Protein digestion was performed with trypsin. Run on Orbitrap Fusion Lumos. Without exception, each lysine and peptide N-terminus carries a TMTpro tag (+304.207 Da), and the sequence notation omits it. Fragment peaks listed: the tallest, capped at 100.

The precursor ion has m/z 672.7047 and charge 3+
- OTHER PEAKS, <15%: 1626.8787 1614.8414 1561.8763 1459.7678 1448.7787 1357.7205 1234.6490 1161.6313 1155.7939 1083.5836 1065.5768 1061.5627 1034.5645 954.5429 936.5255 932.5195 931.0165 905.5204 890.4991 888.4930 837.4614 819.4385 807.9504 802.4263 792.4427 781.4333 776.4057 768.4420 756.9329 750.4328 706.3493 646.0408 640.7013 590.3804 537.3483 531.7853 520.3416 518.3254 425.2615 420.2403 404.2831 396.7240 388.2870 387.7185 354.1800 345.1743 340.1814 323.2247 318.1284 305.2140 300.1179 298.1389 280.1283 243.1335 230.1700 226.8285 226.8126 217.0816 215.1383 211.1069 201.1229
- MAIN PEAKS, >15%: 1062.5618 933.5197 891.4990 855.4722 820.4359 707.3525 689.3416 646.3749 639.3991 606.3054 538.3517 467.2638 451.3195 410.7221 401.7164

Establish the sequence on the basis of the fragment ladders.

The neutral mass is 2015.092 Da for the 3+ precursor at m/z 672.7047.

The y series is read from the C-terminus and starts from water plus a proton (19.018):
y1 451.3195: +432.3017 = K(+304.21)
y2 538.3517: +87.0322 = S
y3 639.3991: +101.0474 = T
y4 768.4420: +129.0429 = E
y5 855.4722: +87.0302 = S
y6 954.5429: +99.0707 = V
y7 1083.5836: +129.0407 = E
Subtracting the last y ion from MH+: 932.52 = a gap (residues unknown)

b series, reading in from the N-terminus, initial value a proton (1.007):
b1 420.2403: +419.2330 = D with the terminal +304.21
b? 606.3054: +186.0651 = maybe W, or A + D, or E + G; order not shown
b? 707.3525: +101.0471 = T
b? 820.4359: +113.0834 = L/I
b? 933.5197: +113.0838 = L/I
b? 1062.5618: +129.0421 = E
b? 1161.6313: +99.0695 = V

Partial sequence: D[186.0651]TLLEVSETSK. Leu and Ile weigh the same, so both are written L.

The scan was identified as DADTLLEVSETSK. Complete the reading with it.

The gap of 186.0651 is AD, calculated 186.064.
Peptide mass: 2015.092 Da (calculated).

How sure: 99%
Fragment assignments: internal-TL at 215.1383, internal-DT at 217.0816, internal-LE at 243.1335, internal-SET-H2O at 300.1179, cleaved tag at 305.2140, internal-SET at 318.1284, b1 at 420.2403, y1 at 451.3195, y2-H2O at 520.3416, y2 at 538.3517, b3 at 606.3054, y3 at 639.3991, y9-H2O++ at 646.3749, b4-H2O at 689.3416, b4 at 707.3525, y4-H2O at 750.4328, y4 at 768.4420, a5 at 792.4427, b5-H2O at 802.4263, b5 at 820.4359, y5-H2O at 837.4614, y5 at 855.4722, a6 at 905.5204, b6 at 933.5197, y6-H2O at 936.5255, y6 at 954.5429, a7 at 1034.5645, b7 at 1062.5618, y7-H2O at 1065.5768, y7 at 1083.5836, b8 at 1161.6313